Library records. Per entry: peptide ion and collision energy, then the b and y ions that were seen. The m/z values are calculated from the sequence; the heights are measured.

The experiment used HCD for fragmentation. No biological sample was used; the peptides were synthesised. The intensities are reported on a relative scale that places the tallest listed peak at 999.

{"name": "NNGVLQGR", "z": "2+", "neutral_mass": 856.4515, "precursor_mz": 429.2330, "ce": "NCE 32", "mz": [175.119, 229.093, 232.140, 237.145, 286.115, 360.199, 473.283, 572.352, 629.373, 743.416], "ab": [132, 285, 205, 34, 166, 359, 999, 178, 614, 64], "assignment": ["y1", "b2", "y2", "y4^2+", "b3", "y3", "y4", "y5", "y6", "y7"]}

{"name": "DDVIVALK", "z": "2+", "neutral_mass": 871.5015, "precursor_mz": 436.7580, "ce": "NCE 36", "mz": [147.113, 231.061, 260.197, 330.130, 331.234, 430.302, 443.214, 543.386, 642.455, 757.482], "ab": [773, 853, 837, 265, 999, 949, 38, 792, 251, 25], "assignment": ["y1", "b2", "y2", "b3", "y3", "y4", "b4", "y5", "y6", "y7"]}

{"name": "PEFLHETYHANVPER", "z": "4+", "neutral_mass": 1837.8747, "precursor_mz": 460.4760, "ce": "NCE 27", "mz": [175.119, 201.111, 227.103, 250.645, 304.162, 312.661, 343.185, 374.171, 377.182, 385.514, 401.214, 409.193, 411.714, 427.706, 447.207, 451.550, 480.230, 487.255, 489.244, 493.246, 500.283, 509.237, 538.267, 543.770, 577.767, 581.281, 608.291, 613.285, 614.326, 624.314, 670.307, 676.821, 685.363, 719.841, 733.363, 822.422, 854.404, 1017.468], "ab": [125, 100, 128, 19, 43, 195, 9, 108, 82, 273, 999, 116, 83, 49, 696, 137, 100, 78, 51, 36, 164, 41, 175, 98, 188, 273, 244, 89, 275, 34, 178, 89, 147, 29, 25, 16, 14, 32], "assignment": ["y1", "y3^2+", "b2", "y4^2+", "y2", "b5^2+", "y6^2+", "b3", "b6^2+", "b9^3+", "y3", "b10^3+", "y7^2+", "b7^2+", "b11^3+", "y11^3+", "b12^3+", "b4", "y12^3+", "y8^2+", "y4", "b8^2+", "y13^3+", "y9^2+", "b9^2+", "y14^3+", "y10^2+", "b10^2+", "y5", "b5", "b11^2+", "y11^2+", "y6", "b12^2+", "y12^2+", "y7", "b7", "b8"]}

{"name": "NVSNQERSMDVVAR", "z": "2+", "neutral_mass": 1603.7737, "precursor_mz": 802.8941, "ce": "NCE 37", "mz": [175.119, 214.119, 246.156, 301.151, 345.224, 415.194, 444.293, 467.250, 531.772, 559.320, 581.251, 595.801, 652.822, 690.360, 696.338, 777.392, 828.396, 1161.495, 1260.564, 1359.632, 1430.669], "ab": [660, 285, 108, 34, 99, 18, 999, 155, 32, 86, 110, 24, 30, 97, 25, 270, 69, 895, 139, 64, 63], "assignment": ["y1", "b2", "y2", "b3", "y3", "b4", "y4", "y8^2+", "y9^2+", "y5", "b10^2+", "y10^2+", "y11^2+", "y6", "y12^2+", "y7", "b7", "b10", "b11", "b12", "b13"]}

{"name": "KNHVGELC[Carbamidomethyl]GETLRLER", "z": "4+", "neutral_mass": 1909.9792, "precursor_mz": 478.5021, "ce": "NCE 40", "mz": [175.119, 190.606, 240.140, 243.145, 268.651, 287.177, 304.162, 333.172, 343.719, 378.529, 380.204, 389.714, 394.243, 409.193, 417.246, 458.764, 479.272, 487.275, 536.294, 567.290, 623.832, 665.337, 688.354, 716.864, 766.398, 778.421, 787.478, 973.543], "ab": [574, 22, 30, 40, 44, 31, 72, 101, 52, 20, 321, 28, 287, 5, 141, 79, 53, 821, 45, 999, 288, 90, 55, 198, 31, 19, 6, 10], "assignment": ["y1", "b3^2+", "b4^2+", "b2", "b5^2+", "y4^2+", "y2", "b6^2+", "y5^2+", "y9^3+", "b3", "b7^2+", "y6^2+", "b11^3+", "y3", "y7^2+", "b4", "y8^2+", "b5", "y9^2+", "y10^2+", "b6", "y11^2+", "y12^2+", "y13^2+", "b7", "y6", "y8"]}

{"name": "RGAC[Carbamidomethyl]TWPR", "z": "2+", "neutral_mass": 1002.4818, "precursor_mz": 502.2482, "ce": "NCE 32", "mz": [175.119, 223.102, 272.172, 285.167, 445.198, 458.251, 546.245, 559.299, 719.329, 732.325, 790.366, 829.377, 847.388], "ab": [999, 72, 471, 119, 114, 164, 285, 116, 116, 598, 115, 213, 595], "assignment": ["y1", "b4^2+", "y2", "b3", "b4", "y3", "b5", "y4", "y5", "b6", "y6", "b7", "y7"]}

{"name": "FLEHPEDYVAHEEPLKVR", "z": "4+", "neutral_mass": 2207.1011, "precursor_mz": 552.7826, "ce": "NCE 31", "mz": [175.119, 261.160, 274.187, 306.713, 336.526, 360.205, 377.182, 390.202, 393.228, 402.282, 434.695, 435.756, 447.582, 504.285, 515.366, 527.261, 532.904, 539.804, 561.290, 589.338, 606.976, 612.419, 649.990, 670.870, 687.685, 728.383, 734.331, 741.462, 792.904, 798.852, 841.431, 847.378, 868.384, 870.504, 909.960, 1007.563, 1031.447, 1078.600, 1130.515, 1177.669, 1201.552], "ab": [95, 133, 59, 123, 51, 63, 5, 8, 11, 108, 28, 42, 35, 339, 45, 102, 8, 344, 347, 99, 334, 384, 172, 95, 374, 143, 24, 186, 109, 80, 999, 22, 97, 235, 25, 83, 116, 73, 26, 11, 28], "assignment": ["y1", "b2", "y2", "y5^2+", "y8^3+", "y9^3+", "b6^2+", "b3", "y10^3+", "y3", "b7^2+", "y7^2+", "y11^3+", "y8^2+", "y4", "b4", "b13^3+", "y9^2+", "y14^3+", "y10^2+", "y15^3+", "y5", "y16^3+", "y11^2+", "y17^3+", "y12^2+", "b12^2+", "y6", "y13^2+", "b13^2+", "y14^2+", "b14^2+", "b7", "y7", "y15^2+", "y8", "b8", "y9", "b9", "y10", "b10"]}

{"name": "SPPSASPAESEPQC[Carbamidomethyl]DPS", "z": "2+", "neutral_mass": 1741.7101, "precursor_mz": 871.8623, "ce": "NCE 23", "mz": [185.092, 203.103, 318.130, 440.214, 478.160, 695.336, 703.272, 824.378, 832.314, 911.411, 919.346, 1040.453, 1216.479, 1265.564, 1303.511, 1425.595, 1540.622], "ab": [30, 999, 224, 85, 105, 48, 770, 171, 50, 48, 45, 696, 138, 142, 45, 86, 389], "assignment": ["b2", "y2", "y3", "b5", "y4", "b8", "y6", "b9", "y7", "b10", "y8", "b11", "y11", "b13", "y12", "b14", "b15"]}

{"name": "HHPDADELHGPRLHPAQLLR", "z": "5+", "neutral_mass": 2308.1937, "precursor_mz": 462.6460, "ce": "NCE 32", "mz": [138.066, 175.119, 244.106, 275.125, 288.203, 337.138, 349.221, 401.287, 465.609, 492.576, 503.304, 529.346, 538.262, 584.660, 600.383, 600.870, 608.339, 629.381, 646.682, 697.436, 697.910, 738.361, 754.452, 802.311, 876.487], "ab": [42, 173, 408, 999, 86, 90, 515, 213, 227, 36, 97, 528, 165, 134, 414, 98, 174, 420, 113, 212, 265, 107, 54, 55, 49], "assignment": ["b2^2+", "y1", "b4^2+", "b2", "y2", "b6^2+", "y6^2+", "y3", "y12^3+", "b13^3+", "y13^3+", "y4", "b14^3+", "y15^3+", "y5", "y10^2+", "y16^3+", "y11^2+", "y17^3+", "y6", "y12^2+", "b13^2+", "y13^2+", "b7", "y15^2+"]}

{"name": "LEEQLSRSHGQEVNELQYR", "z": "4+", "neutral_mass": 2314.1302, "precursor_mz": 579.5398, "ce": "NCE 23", "mz": [175.119, 233.624, 243.134, 290.166, 338.182, 354.687, 372.177, 411.709, 422.546, 461.243, 465.560, 466.241, 498.583, 536.597, 540.775, 568.280, 569.286, 579.325, 579.611, 605.975, 613.319, 617.306, 618.304, 633.315, 648.661, 659.992, 691.675, 697.837, 708.367, 734.689, 747.371, 804.392, 808.400, 822.410, 868.914, 921.479, 925.456, 989.485, 1080.543], "ab": [33, 45, 115, 91, 241, 20, 5, 102, 12, 13, 189, 999, 81, 286, 12, 20, 9, 609, 394, 4, 4, 34, 9, 33, 15, 13, 207, 563, 191, 131, 530, 465, 5, 264, 891, 9, 70, 13, 4], "assignment": ["y1", "y3^2+", "b2", "y4^2+", "y2", "y5^2+", "b3", "y6^2+", "b11^3+", "y7^2+", "b12^3+", "y3", "b13^3+", "b14^3+", "b9^2+", "y14^3+", "b10^2+", "y4", "b15^3+", "y15^3+", "b5", "b16^3+", "y10^2+", "b11^2+", "y16^3+", "b17^3+", "y17^3+", "b12^2+", "y5", "y18^3+", "b13^2+", "b14^2+", "y13^2+", "y6", "b15^2+", "y7", "b16^2+", "b17^2+", "b9"]}

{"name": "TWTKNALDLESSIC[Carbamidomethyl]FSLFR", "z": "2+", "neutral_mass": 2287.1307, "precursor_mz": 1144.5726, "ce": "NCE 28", "mz": [175.119, 288.134, 322.187, 389.182, 435.271, 522.303, 631.320, 669.372, 702.357, 815.441, 829.403, 829.416, 930.468, 942.487, 950.485, 1001.009, 1029.519, 1043.552, 1116.551, 1172.595, 1245.593, 1358.677, 1473.704, 1586.788, 1657.825, 1771.868], "ab": [221, 330, 113, 277, 73, 242, 372, 108, 460, 395, 378, 378, 503, 88, 735, 999, 270, 238, 807, 241, 651, 771, 646, 385, 222, 234], "assignment": ["y1", "b2", "y2", "b3", "y3", "y4", "b5", "y5", "b6", "b7", "y6", "y14^2+", "b8", "y7", "y16^2+", "y17^2+", "y8", "b9", "y9", "b10", "y10", "y11", "y12", "y13", "y14", "y15"]}